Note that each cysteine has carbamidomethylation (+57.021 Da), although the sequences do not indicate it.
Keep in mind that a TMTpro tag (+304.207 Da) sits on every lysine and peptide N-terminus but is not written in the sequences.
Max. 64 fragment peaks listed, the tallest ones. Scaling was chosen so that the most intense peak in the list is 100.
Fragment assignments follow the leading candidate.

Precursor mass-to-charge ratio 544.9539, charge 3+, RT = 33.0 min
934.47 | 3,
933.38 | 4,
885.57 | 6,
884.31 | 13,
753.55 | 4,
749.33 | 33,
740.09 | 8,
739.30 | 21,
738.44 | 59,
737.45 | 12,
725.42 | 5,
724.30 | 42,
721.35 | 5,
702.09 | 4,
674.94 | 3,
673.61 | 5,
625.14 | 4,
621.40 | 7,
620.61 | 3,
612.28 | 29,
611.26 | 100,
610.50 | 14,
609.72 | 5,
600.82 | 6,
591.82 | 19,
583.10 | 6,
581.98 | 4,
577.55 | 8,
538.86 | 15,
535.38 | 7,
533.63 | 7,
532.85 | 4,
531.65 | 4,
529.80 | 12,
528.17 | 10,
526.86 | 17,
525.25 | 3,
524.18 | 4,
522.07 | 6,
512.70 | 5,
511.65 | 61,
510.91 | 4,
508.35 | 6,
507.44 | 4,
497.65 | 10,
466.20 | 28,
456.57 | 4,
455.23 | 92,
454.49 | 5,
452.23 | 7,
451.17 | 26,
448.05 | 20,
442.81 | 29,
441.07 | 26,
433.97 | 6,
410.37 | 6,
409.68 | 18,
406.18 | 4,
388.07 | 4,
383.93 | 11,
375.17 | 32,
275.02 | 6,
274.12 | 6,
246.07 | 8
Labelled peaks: y(1) +K 451.17; y(2) +C 611.26; y(3) +I 724.30; y(4) +C 884.31; y(4)²⁺ 442.81; b(4) 749.33; b(4)²⁺ 375.17; b(5)²⁺ +C 455.23; b(7)²⁺ +IC 591.82; b(6)²⁺ or y(5)²⁺ 511.65; parent-H2O³⁺ 538.86; y(1)+i 452.23; y(3)+i 725.42
Putative peptide: GSYHCICK [very strong]
PTMs: only the fixed ones | Theoretical neutral mass: 1631.8409 Da | Cleavages seen: 4 of 7 | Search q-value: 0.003 | Source protein: Fibrillin-1 (FBN1, P35555) | Taxon: Homo sapiens | Observed mass: 1631.840 Da | Order not fixed by the main ion series: G1-H4

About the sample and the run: Organism(s): Homo sapiens. The enzyme used for digestion was trypsin. Which instrument and fragmentation? Orbitrap Fusion Lumos and CID. The fragment scans are low resolution (about ±0.5 m/z).